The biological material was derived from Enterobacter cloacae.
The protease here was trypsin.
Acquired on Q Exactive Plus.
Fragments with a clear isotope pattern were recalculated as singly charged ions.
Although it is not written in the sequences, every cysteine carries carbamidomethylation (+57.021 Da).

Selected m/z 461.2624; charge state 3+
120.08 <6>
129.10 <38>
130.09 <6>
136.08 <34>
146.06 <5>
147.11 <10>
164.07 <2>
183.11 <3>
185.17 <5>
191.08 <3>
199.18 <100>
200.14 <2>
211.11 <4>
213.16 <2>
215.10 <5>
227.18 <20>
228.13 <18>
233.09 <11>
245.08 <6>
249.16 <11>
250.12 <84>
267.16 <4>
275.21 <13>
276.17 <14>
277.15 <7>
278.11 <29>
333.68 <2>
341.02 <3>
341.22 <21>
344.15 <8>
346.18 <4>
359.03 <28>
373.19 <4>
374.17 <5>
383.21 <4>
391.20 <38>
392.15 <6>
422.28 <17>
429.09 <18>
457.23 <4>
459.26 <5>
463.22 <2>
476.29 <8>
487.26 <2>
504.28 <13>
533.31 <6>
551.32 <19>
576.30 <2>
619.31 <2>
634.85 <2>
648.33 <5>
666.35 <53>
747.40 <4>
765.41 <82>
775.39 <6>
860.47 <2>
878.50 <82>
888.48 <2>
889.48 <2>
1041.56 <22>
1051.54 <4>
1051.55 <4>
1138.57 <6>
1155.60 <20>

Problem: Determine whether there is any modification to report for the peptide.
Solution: None to report.

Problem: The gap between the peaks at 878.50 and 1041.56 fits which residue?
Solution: They sit 163.06 apart, and that matches tyrosine (Y) (residue mass 163.06).

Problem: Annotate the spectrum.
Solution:
120.08	imm. F
129.10	y1-H2O
130.09	y1-NH3
136.08	imm. Y
147.11	y1
185.17	int. LV-CO
199.18	a2
200.14	int. IN-CO
213.16	int. LV
215.10	int. VD
227.18	b2
228.13	int. IN
245.08	int. DE
249.16	int. YL-CO
250.12	int. NY-CO
267.16	y4-H2O++
275.21	y2
276.17	int. FK
277.15	int. YL
278.11	int. NY
333.68	y5++
341.22	b3
344.15	int. VDE
383.21	y6++
391.20	int. INY
392.15	int. DEF
422.28	y3
457.23	int. LVDE
476.29	a4
487.26	b4-NH3
504.28	b4
533.31	y4-H2O
551.32	y4
634.85	y10++
666.35	y5
747.40	y6-H2O
765.41	y6
878.50	y7
1041.56	y8
1138.57	y9-NH3
1155.60	y9

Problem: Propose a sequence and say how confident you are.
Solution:
1. LINYLVDEFKK (0.99)

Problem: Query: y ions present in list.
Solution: y1, y2, y3, y4, y5, y6, y7, y8, y9 and y10.